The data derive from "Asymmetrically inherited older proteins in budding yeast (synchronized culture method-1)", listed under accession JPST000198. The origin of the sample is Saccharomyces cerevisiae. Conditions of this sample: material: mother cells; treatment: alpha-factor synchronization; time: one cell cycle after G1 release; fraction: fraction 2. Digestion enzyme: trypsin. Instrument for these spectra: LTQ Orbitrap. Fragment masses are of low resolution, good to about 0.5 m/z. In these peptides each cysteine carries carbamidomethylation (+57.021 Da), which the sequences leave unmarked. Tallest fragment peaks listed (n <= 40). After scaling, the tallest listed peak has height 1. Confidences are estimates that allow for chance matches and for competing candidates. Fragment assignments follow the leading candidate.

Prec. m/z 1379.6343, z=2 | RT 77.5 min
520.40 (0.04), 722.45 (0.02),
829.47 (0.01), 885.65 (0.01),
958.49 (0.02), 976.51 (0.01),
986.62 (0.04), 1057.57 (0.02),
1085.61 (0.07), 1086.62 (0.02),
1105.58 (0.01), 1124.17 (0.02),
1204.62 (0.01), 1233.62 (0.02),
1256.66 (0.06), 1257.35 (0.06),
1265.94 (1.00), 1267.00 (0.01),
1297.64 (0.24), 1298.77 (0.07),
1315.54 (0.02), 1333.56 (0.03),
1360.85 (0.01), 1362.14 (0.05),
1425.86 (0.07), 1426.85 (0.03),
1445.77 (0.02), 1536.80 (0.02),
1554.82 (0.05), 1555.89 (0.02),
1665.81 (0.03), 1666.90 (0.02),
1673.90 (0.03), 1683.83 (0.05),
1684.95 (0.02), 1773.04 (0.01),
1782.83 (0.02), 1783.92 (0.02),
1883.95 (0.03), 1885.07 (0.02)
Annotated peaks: [(520.40, "y5"), (722.45, "y7"), (986.62, "y9"), (1085.61, "y10"), (1297.64, "y12"), (1425.86, "y13"), (1554.82, "y14"), (1683.83, "y15"), (1782.83, "y16"), (1883.95, "y17"), (1265.94, "y23^2"), (976.51, "b9"), (1204.62, "b11"), (1333.56, "b12"), (1673.90, "b15"), (1773.04, "b16"), (1536.80, "y14-18"), (1665.81, "y15-18"), (1256.66, "y23-18^2"), (958.49, "b9-18"), (1057.57, "b10-18"), (1086.62, "y10 13C"), (1298.77, "y12 13C"), (1426.85, "y13 13C"), (1555.89, "y14 13C"), (1684.95, "y15 13C"), (1783.92, "y16 13C"), (1885.07, "y17 13C")]
Putative peptide: IDPSVTMMTVEEKPDVTYSDVGGCK - 0.99
Mods: only the fixed ones | Theoretical neutral mass: 2757.2547 Da | Mass error: -0.2 ppm | Share of listed intensity explained: 88% | Cleavages seen: 11 of 24 | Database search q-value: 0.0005 | Measured neutral mass: 2757.254 Da